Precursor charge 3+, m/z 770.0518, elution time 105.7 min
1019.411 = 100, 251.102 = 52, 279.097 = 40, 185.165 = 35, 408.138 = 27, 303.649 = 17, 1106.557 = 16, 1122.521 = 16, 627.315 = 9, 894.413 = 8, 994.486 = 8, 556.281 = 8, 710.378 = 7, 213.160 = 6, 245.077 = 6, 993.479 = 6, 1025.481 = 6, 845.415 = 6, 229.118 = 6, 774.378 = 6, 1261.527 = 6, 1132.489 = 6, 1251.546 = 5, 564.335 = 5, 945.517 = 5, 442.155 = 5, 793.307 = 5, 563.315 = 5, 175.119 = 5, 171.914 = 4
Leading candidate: VIC[Carbamidomethyl]GSHPLELLDEAFAYM[Oxidation]VK (high, 90%)
Modifications: carbamidomethylation on C3 and oxidation on M18; Calculated mass: 2307.1279 Da; Mass error: +2.4 ppm; Share of listed intensity explained: 24%; Bonds covered: 7 of 19; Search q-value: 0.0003; Source protein: UDP-N-acetylmuramoylalanine--D-glutamate ligase (murD, Q8DVE3); Protein positions: 59-78; Precursor neutral mass: 2307.134 Da; Stretches of unproven order: V1-I2, C3-E9, L11-E13, Y17-K20
Peak assignments:
- 185.17: a2
- 213.16: b2
- 556.28: y4
- 563.32: y5-CH4SO
- 627.32: y5
- 774.38: y6
- 845.42: y7
- 993.48: b9
- 994.49: b9 isotope
- 1106.56: b10

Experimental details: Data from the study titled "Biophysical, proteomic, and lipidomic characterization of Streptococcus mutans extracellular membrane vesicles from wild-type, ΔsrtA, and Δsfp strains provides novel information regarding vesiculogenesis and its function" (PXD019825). Source species: Streptococcus mutans serotype C. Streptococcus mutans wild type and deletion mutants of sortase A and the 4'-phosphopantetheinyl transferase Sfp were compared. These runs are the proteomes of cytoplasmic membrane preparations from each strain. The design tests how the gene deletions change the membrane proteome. The sample: material: cytoplasmic membrane; medium: Terleckyj defined medium; genotype: sfp deletion. The peptides result from digestion with trypsin. The measurements were made on Q Exactive HF.